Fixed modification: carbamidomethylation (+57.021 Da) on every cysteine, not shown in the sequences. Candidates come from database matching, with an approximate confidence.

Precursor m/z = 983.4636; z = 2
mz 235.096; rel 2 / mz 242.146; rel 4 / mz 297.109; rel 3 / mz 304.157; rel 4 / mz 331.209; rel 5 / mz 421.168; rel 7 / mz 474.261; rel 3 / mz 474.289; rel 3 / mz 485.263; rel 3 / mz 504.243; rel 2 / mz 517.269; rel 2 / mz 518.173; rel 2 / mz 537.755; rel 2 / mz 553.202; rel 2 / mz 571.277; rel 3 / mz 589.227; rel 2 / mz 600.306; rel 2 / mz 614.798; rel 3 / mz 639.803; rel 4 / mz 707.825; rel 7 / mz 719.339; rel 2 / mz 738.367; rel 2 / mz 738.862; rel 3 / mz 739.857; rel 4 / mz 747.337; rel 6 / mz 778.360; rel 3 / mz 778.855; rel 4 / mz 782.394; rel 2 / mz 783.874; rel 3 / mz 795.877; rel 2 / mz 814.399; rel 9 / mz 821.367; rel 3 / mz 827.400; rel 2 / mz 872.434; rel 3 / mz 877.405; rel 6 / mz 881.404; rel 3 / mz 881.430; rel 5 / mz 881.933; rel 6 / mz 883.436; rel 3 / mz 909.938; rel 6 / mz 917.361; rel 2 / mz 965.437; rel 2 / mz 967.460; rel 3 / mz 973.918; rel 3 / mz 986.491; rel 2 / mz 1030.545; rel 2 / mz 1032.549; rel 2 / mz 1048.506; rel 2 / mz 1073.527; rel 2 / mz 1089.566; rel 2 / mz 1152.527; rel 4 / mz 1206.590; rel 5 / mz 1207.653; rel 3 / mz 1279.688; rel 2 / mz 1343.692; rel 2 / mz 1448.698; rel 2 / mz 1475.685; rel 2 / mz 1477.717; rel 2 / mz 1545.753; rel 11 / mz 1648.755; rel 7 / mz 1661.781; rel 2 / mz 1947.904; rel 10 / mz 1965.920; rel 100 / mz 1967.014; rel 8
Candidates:
* SFADPSLDRYPGADVGIGE: 80%
Fragment matches:
421.168,b4
474.261,y5
571.277,y6-H2O
814.399,y9
872.434,b17-H2O(2+)
881.430,b17(2+)
881.933,b17(2+) 13C
909.938,b18(2+)
1152.527,b10
1448.698,y14
1545.753,y15
1648.755,b16
1965.920,precursor

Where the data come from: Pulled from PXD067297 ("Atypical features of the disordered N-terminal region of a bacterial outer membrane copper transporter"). Species: Caulobacter vibrioides NA1000. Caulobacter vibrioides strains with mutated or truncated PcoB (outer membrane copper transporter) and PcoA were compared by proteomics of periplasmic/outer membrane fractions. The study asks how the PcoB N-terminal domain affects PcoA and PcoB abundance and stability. The sample: strain: NA1000; medium: PYE. Protease: trypsin. The instrument in this experiment was timsTOF Pro.